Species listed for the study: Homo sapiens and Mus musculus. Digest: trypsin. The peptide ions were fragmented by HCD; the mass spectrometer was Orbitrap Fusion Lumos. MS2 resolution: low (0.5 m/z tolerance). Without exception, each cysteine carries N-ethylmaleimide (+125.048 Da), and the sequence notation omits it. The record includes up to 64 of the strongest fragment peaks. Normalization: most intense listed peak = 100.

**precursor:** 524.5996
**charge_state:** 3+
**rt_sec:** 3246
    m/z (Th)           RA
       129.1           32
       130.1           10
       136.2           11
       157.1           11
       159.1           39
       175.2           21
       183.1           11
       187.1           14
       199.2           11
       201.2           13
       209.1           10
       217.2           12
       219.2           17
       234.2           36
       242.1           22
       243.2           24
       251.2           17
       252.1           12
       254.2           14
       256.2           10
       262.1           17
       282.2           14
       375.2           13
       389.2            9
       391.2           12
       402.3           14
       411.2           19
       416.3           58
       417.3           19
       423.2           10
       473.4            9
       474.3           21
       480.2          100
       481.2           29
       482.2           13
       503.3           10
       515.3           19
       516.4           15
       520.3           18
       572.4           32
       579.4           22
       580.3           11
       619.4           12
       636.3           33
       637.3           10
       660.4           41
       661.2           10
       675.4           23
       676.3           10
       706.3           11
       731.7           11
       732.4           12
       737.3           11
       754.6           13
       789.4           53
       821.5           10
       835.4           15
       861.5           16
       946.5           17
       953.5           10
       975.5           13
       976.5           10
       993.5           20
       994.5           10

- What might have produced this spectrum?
  [Acetyl]-NLLHVTDTGVGM[Oxidation]TR, fairly confident

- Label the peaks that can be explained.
  y1 +R = 175.2, y3 +M[Oxidation]T = 423.2, y4 +G = 480.2, y5 +V = 579.4, y6 +G = 636.3, y9 +TDT = 953.5, b1 +[Acetyl]-N = 157.1, b4 +LLH = 520.3, b5 +V = 619.4, b7 +TD = 835.4, b9 +TG = 993.5, b4-NH3 = 503.3, b9-H2O = 975.5, a1 = 129.1, a2 = 242.1, y4 isotope = 481.2, y5 isotope = 580.3, y6 isotope = 637.3, b9-H2O isotope = 976.5, b9 isotope = 994.5